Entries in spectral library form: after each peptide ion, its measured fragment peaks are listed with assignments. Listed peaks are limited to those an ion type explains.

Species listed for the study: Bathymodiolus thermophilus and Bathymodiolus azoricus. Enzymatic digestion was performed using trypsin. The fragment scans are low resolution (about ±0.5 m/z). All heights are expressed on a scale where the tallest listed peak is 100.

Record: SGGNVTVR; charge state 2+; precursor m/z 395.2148
mz:145.14; ab:11; assignment:b2
mz:175.22; ab:5; assignment:y1
mz:274.25; ab:19; assignment:y2
mz:299.19; ab:6; assignment:b4-NH3
mz:316.28; ab:16; assignment:b4
mz:375.35; ab:81; assignment:y3
mz:376.38; ab:17; assignment:y3 iso1
mz:386.56; ab:100; assignment:parent-H2O^2
mz:415.34; ab:22; assignment:b5
mz:474.35; ab:27; assignment:y4
mz:475.42; ab:7; assignment:y4 iso1
mz:516.33; ab:4; assignment:b6
mz:588.44; ab:8; assignment:y5
mz:597.42; ab:5; assignment:b7-H2O
mz:645.51; ab:17; assignment:y6
mz:646.46; ab:6; assignment:y6 iso1
P(correct): 99%